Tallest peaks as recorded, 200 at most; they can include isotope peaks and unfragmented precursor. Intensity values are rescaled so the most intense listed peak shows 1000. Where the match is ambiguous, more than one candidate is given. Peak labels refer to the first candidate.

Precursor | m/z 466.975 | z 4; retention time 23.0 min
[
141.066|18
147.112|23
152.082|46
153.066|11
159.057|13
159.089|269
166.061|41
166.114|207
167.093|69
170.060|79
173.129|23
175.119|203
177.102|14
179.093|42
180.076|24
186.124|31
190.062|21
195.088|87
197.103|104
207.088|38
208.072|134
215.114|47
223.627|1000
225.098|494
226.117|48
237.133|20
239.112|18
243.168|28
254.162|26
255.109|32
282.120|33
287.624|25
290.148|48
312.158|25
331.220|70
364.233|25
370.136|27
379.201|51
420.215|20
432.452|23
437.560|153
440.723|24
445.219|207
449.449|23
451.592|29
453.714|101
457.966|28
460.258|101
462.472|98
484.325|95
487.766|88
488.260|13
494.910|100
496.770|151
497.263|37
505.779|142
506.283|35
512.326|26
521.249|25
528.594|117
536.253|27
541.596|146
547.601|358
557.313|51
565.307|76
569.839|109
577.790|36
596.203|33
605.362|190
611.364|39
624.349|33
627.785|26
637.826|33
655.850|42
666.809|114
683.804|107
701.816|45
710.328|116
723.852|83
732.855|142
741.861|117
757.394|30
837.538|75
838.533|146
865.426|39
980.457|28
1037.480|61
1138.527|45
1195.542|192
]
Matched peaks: {"175.12": "y1 +R", "331.22": "y2 +R", "166.11": "y2 2+", "223.63": "y3 2+ +D", "757.39": "y6 +PVD", "379.20": "y6 2+", "505.78": "y8 2+ +PR", "437.56": "y10 3+ +NW", "741.86": "y12 2+ +GD", "494.91": "y12 3+", "528.59": "y13 3+ +T", "547.60": "y14 3+ +G", "445.22": "y15 4+ +H", "225.10": "b2 +SH", "282.12": "b3 +G", "710.33": "b13 2+", "215.11": "y3-NH3 2+", "496.77": "y8-H2O 2+", "497.26": "y8-NH3 2+", "732.86": "y12-H2O 2+", "207.09": "b2-H2O", "701.82": "b13-NH3 2+", "197.10": "a2", "462.47": "precursor-H2O 4+", "167.09": "internal-HG-CO", "195.09": "internal-HG", "254.16": "internal-PR", "312.16": "internal-PVD", "565.31": "internal-PRPVD", "159.09": "imm(W)", "506.28": "y8 2+ isotope"}
Putative peptide: SHGTGDNWPRPVDDRR (0.99)
Modified residues: none
Chemical formula: C77H117N29O26
Intensity explained: 60%
Cleavages seen: 10 of 15

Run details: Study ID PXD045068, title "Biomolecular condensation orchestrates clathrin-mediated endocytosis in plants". Sample source (organism): Arabidopsis thaliana. PSB-D Arabidopsis cell suspension cultures expressing AtEH1-linker-TurboID; biotinylated proteins streptavidin-enriched and digested; LC-MS/MS on Q Exactive; Mascot search; enrichment scored against unrelated-bait TurboID datasets. Sample conditions: strain: PSB-D; material: cell suspension culture. The proteins had been digested by trypsin. Acquired on Q Exactive.